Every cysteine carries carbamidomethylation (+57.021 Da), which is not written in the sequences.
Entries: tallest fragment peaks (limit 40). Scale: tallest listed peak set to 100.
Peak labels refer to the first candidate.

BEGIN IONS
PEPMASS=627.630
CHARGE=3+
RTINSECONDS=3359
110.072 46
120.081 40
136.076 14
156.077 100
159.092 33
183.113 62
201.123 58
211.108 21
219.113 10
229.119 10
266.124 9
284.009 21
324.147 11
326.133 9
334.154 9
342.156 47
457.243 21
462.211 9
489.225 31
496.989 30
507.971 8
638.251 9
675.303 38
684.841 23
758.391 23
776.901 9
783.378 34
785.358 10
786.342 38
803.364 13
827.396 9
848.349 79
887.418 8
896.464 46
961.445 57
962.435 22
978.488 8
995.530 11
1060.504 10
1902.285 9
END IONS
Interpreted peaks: 110.072 imm(H), 120.081 imm(F), 156.077 y1+, 159.092 imm(W), 201.123 a2+, 211.108 b2-H2O+, 229.119 b2+, 266.124 int(QH), 324.147 y2-H2O+, 326.133 b3-H2O+, 334.154 int(WF), 342.156 y2+, 462.211 int(QWF), 489.225 y3+, 675.303 y4+, 786.342 y5-NH3+, 803.364 y5+, 848.349 b7-H2O+, 961.445 b8-H2O+, 1060.504 b9-H2O+
Best candidate: EVDEQHQLVQWFWH (90%)
Modifications: none | Explained intensity: 63% | Taxon: Homo sapiens | Observed mass: 1879.868 Da | Stretches of unproven order: E1-V2, D3-V9

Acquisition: Sample: Homo sapiens. Ions fragmented via HCD.